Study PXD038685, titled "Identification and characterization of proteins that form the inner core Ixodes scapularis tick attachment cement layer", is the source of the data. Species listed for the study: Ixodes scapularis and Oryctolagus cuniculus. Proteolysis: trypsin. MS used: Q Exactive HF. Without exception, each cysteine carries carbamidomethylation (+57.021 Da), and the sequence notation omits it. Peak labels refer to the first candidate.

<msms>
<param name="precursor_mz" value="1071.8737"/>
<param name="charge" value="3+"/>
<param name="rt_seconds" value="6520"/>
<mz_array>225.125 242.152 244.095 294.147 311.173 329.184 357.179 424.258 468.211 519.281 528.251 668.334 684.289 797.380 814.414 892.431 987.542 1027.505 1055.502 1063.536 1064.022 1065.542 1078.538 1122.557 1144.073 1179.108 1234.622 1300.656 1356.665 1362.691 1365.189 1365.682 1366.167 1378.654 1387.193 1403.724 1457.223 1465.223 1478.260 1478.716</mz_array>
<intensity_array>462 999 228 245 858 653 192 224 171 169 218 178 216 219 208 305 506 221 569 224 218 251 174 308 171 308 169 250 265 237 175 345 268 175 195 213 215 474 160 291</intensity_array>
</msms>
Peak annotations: none
First choice: not identified
Observed mass: 3212.599 Da